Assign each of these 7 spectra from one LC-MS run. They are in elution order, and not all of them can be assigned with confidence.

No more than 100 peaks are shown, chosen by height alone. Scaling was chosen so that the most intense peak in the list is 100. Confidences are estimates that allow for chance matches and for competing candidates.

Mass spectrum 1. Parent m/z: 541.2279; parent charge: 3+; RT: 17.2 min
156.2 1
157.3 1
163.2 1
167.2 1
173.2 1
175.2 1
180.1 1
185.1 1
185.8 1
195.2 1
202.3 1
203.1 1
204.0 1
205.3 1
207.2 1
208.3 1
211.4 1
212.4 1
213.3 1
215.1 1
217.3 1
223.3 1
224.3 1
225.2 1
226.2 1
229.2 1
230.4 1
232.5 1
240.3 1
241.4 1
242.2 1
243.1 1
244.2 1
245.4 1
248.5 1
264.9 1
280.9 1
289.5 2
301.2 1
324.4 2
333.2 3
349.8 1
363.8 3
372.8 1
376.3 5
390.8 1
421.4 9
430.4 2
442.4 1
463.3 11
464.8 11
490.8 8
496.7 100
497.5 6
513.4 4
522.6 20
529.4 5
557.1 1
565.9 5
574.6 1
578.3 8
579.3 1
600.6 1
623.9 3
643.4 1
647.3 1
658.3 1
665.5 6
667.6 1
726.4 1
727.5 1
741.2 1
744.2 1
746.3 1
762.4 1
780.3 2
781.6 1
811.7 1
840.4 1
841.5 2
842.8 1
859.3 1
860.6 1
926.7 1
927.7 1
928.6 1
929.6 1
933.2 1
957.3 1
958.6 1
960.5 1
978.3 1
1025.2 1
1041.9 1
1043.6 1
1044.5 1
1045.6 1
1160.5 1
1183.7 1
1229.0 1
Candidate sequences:
1) [TMT6plex]-AWSS[Phospho]TDSDSSNR, about even
2) [TMT6plex]-AWS[Phospho]STDSDSSNR, less likely
3) [TMT6plex]-AWSST[Phospho]DSDSSNR, less likely
From protein: cAMP-regulated phosphoprotein 21 (ARPP21, Q9UBL0)
What each peak is (first sequence):
y6++: 333.2
y3: 376.3
y4: 463.3
b7++: 522.6
y5: 578.3
y5 isotope: 579.3
b9++: 623.9
y6: 665.5

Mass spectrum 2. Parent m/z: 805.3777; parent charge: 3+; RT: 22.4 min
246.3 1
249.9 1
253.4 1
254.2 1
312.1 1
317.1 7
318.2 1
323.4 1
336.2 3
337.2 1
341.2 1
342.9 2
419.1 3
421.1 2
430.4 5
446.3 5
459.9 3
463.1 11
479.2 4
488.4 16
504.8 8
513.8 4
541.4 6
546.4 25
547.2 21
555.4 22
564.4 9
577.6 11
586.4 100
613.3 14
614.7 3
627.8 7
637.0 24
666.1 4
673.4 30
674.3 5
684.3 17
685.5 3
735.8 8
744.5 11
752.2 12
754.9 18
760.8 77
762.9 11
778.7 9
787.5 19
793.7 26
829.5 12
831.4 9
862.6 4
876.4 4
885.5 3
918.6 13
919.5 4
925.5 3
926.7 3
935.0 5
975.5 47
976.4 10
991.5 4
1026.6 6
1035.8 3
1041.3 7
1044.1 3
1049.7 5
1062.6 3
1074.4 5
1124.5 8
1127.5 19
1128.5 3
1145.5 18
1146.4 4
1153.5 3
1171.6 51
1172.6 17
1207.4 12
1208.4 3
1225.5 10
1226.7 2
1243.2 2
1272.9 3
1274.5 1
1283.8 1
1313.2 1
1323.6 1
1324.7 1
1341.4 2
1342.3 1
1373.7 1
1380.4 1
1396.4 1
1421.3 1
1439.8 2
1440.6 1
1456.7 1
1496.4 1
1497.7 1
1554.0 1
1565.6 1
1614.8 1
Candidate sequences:
1) [TMT6plex]-SLGGESS[Phospho]GGTTPVGSFHTEAAR, about even
2) [TMT6plex]-SLGGES[Phospho]SGGTTPVGSFHTEAAR, about even
From protein: Rho guanine nucleotide exchange factor 11 (ARHGEF11, O15085)
What each peak is (first sequence):
y6++: 342.9
b2: 430.4
y4: 446.3
y8++: 459.9
y9++: 488.4
y11++: 586.4
b11-H2O++: 613.3
y12++: 637.0
b5: 673.4
b5 isotope: 674.3
y6: 684.3
y6 isotope: 685.5
y15++: 744.5
b7-H3PO4: 829.5
y7: 831.4
y17-H2O++: 862.6
b17-H3PO4++: 885.5
y8: 918.6
y8 isotope: 919.5
b17-H2O++: 925.5
y9: 975.5
y9 isotope: 976.4
b10-H2O: 1124.5
b11-H3PO4: 1145.5
b11-H3PO4 isotope: 1146.4
y11: 1171.6
y11 isotope: 1172.6
b11-H2O: 1225.5
y13: 1373.7

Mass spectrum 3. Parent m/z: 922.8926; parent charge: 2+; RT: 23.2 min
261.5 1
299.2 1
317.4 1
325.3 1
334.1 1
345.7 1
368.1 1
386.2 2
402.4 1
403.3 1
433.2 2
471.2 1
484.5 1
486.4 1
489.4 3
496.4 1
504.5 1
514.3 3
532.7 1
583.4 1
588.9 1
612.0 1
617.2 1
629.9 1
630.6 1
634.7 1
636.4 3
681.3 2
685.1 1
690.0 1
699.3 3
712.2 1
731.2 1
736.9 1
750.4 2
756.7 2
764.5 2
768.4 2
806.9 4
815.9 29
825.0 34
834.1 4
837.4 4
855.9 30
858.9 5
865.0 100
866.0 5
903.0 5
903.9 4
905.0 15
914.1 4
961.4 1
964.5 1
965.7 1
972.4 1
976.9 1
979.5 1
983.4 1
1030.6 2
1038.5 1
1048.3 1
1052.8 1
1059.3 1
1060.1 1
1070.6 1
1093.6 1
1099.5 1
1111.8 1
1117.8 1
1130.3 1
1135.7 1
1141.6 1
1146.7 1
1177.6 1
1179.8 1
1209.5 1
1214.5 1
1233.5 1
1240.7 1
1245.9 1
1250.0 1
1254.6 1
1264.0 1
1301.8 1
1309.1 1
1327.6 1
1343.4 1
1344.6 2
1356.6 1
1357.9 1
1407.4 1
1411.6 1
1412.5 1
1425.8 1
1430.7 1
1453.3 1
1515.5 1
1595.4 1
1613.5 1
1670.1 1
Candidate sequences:
1) [TMT6plex]-SS[Phospho]QSS[Phospho]SQQFSGIGR, less likely
2) [TMT6plex]-SS[Phospho]QSSS[Phospho]QQFSGIGR, less likely
3) [TMT6plex]-S[Phospho]SQSS[Phospho]SQQFSGIGR, less likely
4) [TMT6plex]-S[Phospho]SQSSS[Phospho]QQFSGIGR, less likely
From protein: Probable ATP-dependent RNA helicase DDX17 (DDX17, Q92841)
What each peak is (first sequence):
y5: 489.4
b3-H3PO4: 514.3
y6: 636.4
b4: 699.3
y7: 764.5
b5-H3PO4: 768.4
precursor-H2O++: 914.1
b7-H3PO4: 983.4

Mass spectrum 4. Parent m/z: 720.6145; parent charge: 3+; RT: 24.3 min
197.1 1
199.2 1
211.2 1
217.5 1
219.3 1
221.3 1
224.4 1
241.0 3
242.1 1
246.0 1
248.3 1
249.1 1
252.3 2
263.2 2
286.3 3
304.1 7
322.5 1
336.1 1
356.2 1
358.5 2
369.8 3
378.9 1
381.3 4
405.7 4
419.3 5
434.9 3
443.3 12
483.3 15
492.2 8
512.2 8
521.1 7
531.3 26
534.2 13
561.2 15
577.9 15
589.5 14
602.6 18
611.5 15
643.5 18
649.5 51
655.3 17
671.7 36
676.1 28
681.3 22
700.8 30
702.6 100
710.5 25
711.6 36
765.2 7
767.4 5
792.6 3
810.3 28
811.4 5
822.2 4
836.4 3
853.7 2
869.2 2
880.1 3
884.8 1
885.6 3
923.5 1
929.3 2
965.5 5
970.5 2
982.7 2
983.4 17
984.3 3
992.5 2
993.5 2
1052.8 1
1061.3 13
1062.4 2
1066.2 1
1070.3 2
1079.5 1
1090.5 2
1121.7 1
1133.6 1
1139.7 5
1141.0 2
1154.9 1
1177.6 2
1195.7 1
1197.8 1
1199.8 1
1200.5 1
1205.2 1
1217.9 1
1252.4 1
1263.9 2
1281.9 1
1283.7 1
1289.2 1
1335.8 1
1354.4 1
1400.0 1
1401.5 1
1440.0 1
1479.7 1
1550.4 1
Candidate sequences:
1) [TMT6plex]-QLS[Phospho]ESESS[Phospho]LEM[Oxidation]DDER, more likely than not
2) [TMT6plex]-QLS[Phospho]ESES[Phospho]SLEM[Oxidation]DDER, less likely
From protein: Coiled-coil domain-containing protein 6 (CCDC6, Q16204)
What each peak is (first sequence):
y2-H2O: 286.3
y2: 304.1
y6++: 405.7
y3: 419.3
a2: 443.3
b6++: 492.2
y4: 534.2
y9++: 589.5
b9++: 676.1
y5: 681.3
b4: 767.4
y6: 810.3
y6 isotope: 811.4
b12-H3PO4++: 822.2
b13-H3PO4++: 880.1
b6-H3PO4: 885.6
b6-H2O: 965.5
b6: 983.4
b6 isotope: 984.3
b14++: 993.5
y8: 1090.5

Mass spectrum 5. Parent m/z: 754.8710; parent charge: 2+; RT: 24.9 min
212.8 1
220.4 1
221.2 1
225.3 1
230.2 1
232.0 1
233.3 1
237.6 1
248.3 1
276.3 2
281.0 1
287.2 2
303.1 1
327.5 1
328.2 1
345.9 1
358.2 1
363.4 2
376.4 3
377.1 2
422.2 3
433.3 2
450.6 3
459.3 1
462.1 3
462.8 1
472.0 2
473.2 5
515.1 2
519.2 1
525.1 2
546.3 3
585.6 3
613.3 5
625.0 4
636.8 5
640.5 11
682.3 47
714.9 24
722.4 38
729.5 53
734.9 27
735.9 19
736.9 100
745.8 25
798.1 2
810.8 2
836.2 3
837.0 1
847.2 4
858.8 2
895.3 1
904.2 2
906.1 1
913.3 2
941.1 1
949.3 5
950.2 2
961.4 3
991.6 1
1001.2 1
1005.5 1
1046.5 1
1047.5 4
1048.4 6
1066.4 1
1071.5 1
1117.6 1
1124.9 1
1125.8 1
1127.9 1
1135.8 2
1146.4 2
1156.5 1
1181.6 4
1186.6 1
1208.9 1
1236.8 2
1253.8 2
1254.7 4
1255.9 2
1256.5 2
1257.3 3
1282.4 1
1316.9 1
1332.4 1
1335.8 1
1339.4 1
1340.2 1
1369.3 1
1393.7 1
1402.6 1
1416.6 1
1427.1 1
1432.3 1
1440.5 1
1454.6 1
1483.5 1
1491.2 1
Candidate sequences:
1) [TMT6plex]-GYYS[Phospho]PGIVSTR, almost certain
Calculated mass: 1507.7275 Da; Precursor error: -0.0 ppm; From protein: General transcription factor 3C polypeptide 1 (GTF3C1, Q12789)
What each peak is:
a2: 422.2
b2-NH3: 433.3
y4: 462.1
b3: 613.3
b4-H3PO4: 682.3
y7: 729.5
precursor-H2O++: 745.8
b6-H3PO4: 836.2
b7-H3PO4: 949.3
b7-H3PO4 isotope: 950.2
y9-H3PO4: 961.4
b7: 1047.5
b8-H3PO4: 1048.4

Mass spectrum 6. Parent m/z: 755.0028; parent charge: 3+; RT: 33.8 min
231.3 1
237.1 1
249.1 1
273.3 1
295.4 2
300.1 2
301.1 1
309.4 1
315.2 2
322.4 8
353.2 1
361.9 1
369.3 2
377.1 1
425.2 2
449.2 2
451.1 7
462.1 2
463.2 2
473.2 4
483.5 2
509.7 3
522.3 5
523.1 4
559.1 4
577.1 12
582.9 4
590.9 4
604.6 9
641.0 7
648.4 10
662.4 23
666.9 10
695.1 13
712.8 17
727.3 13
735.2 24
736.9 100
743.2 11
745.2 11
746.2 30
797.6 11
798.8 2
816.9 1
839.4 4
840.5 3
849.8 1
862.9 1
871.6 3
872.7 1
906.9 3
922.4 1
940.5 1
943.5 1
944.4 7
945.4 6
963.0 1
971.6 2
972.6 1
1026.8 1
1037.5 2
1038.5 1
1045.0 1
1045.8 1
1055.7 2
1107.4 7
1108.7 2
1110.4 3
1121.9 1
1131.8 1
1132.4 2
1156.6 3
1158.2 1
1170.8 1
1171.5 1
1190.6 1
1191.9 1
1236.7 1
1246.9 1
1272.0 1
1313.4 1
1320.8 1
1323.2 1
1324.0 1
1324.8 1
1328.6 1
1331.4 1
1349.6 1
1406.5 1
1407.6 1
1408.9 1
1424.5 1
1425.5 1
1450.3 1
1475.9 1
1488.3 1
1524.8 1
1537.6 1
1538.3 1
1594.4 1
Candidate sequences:
1) [TMT6plex]-TQS[Phospho]GNFYTDTLGM[Oxidation]AEFR, about even
2) [TMT6plex]-T[Phospho]QSGNFYTDTLGM[Oxidation]AEFR, less likely
3) [TMT6plex]-TQSGNFY[Phospho]TDTLGM[Oxidation]AEFR, less likely
From protein: Liprin-beta-2 (PPFIBP2, Q8ND30)
What each peak is (first sequence):
y2: 322.4
y3: 451.1
y4: 522.3
b8++: 604.6
b9++: 662.4
b10++: 712.8
b12++ or b5: 797.6
y7: 839.4
b13++: 871.6
b14++: 906.9
b6: 944.4
b15++: 971.6
y9: 1055.7
b7: 1107.4
b8-H3PO4: 1110.4
y10: 1156.6

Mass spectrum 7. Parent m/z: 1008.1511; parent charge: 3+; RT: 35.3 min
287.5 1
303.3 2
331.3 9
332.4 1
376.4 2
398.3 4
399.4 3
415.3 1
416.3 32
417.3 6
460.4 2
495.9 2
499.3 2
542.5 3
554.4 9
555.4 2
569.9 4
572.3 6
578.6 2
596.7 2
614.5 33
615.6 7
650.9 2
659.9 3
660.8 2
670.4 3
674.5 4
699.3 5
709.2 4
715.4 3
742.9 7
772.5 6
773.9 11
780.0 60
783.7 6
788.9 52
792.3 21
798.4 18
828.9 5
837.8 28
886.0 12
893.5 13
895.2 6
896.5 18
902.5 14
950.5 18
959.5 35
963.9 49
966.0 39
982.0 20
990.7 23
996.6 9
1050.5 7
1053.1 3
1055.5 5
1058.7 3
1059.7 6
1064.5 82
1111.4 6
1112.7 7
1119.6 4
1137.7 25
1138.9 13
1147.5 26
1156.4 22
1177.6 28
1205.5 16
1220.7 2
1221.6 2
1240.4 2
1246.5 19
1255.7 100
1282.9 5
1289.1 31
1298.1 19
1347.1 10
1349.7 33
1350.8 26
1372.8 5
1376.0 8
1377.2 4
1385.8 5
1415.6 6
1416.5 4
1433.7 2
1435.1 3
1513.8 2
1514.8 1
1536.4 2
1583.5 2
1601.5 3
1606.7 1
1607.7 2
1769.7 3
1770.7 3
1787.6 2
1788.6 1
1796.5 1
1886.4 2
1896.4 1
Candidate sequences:
1) [TMT6plex]-TPADTGFAFPDWAYK[TMT6plex]PESS[Phospho]PGSR, highly likely
2) [TMT6plex]-TPADTGFAFPDWAYK[TMT6plex]PES[Phospho]SPGSR, less likely
Calculated mass: 3021.4315 Da; Precursor error: -0.0 ppm; From protein: ETS domain-containing transcription factor ERF (ERF, P50548)
What each peak is (first sequence):
a1: 303.3
b1: 331.3
y4-H2O: 398.3
y4: 416.3
y4 isotope: 417.3
y6-H3PO4: 572.3
y9-H3PO4++: 578.6
b4: 614.5
b4 isotope: 615.6
y10-H3PO4++: 659.9
y6: 670.4
b5: 715.4
b6: 772.5
y8-H3PO4: 798.4
y12++: 837.8
y8: 896.5
b8: 990.7
b15++: 1064.5
b16++: 1112.7
b9-H2O: 1119.6
b9: 1137.7
b9 isotope: 1138.9
y19-H3PO4++: 1156.4
b17++: 1177.6
y19++: 1205.5
b18++: 1220.7
y21++: 1298.1
b11: 1349.7
b11 isotope: 1350.8
b22-H3PO4++: 1376.0

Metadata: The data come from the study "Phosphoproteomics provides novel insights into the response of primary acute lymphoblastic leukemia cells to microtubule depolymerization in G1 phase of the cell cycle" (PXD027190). The biological material was derived from Homo sapiens. RIPA lysis, FASP trypsin/LysC digestion, TMT10-plex labelling, TiO2 and Fe-NTA phosphopeptide enrichment, basic pH RP fractionation into 18 super-fractions, nanoLC C18, Orbitrap Fusion Lumos SPS-MS3. Sample details: strain: ALL-5 primary acute lymphoblastic leukemia cells; material: cells (G1 phase, elutriated); health: acute lymphoblastic leukemia; medium: Iscove's Modified Dulbecco's Medium with supplements; extract: phosphopeptide enriched (TiO2 and Fe-NTA). Digestion of the proteins employed trypsin. Spectrometer: Orbitrap Fusion Lumos. Fragment m/z values are accurate only to about 0.5.